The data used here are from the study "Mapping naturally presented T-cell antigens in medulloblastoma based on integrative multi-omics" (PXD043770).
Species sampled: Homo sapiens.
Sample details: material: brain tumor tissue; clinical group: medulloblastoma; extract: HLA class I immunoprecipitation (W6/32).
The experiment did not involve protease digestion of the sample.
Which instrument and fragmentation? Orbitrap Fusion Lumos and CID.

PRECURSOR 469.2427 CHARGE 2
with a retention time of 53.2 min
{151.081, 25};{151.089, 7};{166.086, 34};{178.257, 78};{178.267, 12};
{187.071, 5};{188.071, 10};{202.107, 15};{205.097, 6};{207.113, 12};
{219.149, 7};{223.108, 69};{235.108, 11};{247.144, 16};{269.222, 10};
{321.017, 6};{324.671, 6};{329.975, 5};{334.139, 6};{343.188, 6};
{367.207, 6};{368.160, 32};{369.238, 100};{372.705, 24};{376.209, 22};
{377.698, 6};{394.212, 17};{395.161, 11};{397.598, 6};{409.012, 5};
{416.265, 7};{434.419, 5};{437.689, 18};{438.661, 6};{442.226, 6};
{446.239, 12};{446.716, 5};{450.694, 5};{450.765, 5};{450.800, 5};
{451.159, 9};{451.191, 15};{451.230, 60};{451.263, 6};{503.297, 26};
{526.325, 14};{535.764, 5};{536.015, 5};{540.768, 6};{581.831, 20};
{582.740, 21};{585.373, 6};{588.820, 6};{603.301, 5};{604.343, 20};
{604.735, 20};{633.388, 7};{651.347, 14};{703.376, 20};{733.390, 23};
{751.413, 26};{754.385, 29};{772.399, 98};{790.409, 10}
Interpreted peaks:
205.097: y1
503.297: y4
604.343: y5
751.413: y6
376.209: y6(2+)
187.071: b2
334.139: b3
733.390: b7
367.207: y6-18(2+)
Proposed peptide: ADFTAKVW
Confidence in the match: 0.90
Monoisotopic mass: 936.4705 Da
Precursor mass error: +0.4 ppm
Matched intensity: 12%